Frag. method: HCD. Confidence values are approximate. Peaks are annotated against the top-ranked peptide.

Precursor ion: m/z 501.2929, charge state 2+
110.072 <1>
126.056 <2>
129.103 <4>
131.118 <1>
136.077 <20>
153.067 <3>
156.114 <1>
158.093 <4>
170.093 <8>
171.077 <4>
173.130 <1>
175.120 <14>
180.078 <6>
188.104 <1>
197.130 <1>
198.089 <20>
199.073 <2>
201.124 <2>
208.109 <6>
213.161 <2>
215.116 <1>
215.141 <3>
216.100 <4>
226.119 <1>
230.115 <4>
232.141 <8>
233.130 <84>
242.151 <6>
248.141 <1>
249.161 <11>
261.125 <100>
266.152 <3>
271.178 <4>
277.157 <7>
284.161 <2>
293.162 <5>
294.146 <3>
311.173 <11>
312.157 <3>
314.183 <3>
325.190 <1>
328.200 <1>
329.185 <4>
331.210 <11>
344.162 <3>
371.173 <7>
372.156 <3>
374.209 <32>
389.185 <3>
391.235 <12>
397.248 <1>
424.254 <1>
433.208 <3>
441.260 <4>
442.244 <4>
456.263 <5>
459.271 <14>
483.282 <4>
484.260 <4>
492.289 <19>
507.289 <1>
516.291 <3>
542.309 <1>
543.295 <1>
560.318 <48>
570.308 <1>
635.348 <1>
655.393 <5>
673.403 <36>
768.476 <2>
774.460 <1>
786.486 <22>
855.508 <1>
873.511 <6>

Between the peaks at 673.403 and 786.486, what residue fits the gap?
Here the gap is 113.083, a match for leucine or isoleucine (L/I) with its residue mass of 113.084.

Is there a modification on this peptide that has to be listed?
No, nothing to report.

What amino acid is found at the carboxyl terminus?
R (arginine).

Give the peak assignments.
175.120 is y1 | 232.141 is y2 | 331.210 is y3 | 459.271 is y4 | 560.318 is y5 | 673.403 is y6 | 786.486 is y7 | 873.511 is y8 | 216.100 is b2 | 329.185 is b3 | 158.093 is y1-NH3 | 215.116 is y2-NH3 | 314.183 is y3-NH3 | 441.260 is y4-H2O | 442.244 is y4-NH3 | 542.309 is y5-H2O | 543.295 is y5-NH3 | 655.393 is y6-H2O | 328.200 is y6-H2O++ | 768.476 is y7-H2O | 855.508 is y8-H2O | 198.089 is b2-H2O | 199.073 is b2-NH3 | 311.173 is b3-H2O | 312.157 is b3-NH3 | 424.254 is b4-H2O | 188.104 is a2 | 492.289 is p-H2O++

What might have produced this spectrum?
#1 QSILTQVGR (confidence 0.99)

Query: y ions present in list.
y1, y2, y3, y4, y5, y6, y7 and y8.

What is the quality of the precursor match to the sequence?
Theory gives m/z 501.2905; the error is then +4.7 ppm.